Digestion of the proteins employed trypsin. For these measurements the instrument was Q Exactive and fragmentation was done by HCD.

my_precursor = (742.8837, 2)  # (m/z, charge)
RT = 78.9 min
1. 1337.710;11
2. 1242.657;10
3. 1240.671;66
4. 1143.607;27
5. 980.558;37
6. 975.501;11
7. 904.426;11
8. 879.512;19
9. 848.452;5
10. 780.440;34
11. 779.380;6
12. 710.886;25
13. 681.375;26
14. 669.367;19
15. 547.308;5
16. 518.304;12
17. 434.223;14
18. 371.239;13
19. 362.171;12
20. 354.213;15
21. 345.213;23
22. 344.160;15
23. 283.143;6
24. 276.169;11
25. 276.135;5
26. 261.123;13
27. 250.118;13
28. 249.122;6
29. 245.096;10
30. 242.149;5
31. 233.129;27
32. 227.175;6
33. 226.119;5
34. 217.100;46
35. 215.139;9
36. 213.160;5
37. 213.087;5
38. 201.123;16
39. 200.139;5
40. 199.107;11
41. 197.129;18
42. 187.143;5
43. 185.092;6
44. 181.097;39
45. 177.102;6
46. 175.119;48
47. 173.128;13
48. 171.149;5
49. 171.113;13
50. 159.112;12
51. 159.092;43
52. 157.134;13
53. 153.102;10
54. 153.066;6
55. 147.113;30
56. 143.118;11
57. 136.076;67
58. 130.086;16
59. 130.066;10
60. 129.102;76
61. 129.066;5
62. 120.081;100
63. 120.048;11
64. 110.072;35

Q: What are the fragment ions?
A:
  175.119 y1
  371.239 y3
  518.304 y4
  681.375 y5
  780.440 y6
  879.512 y7
  980.558 y8
  1143.607 y9
  1240.671 y10
  1337.710 y11
  669.367 y11^2+
  245.096 b2
  354.213 y3-NH3
  181.097 b2-CH4SO
  120.048 a1
  217.100 a2
  710.886 precursor-CH4SO^2+
  173.128 int. TV-CO
  197.129 int. PV
  201.123 int. TV
  233.129 int. PY-CO
  261.123 int. PY
  344.160 int. PYT-H2O
  362.171 int. PYT
  120.081 imm F
  136.076 imm Y

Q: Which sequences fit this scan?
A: M(+15.99)PPYTVVYFPVR
Confidence: very strong, 99%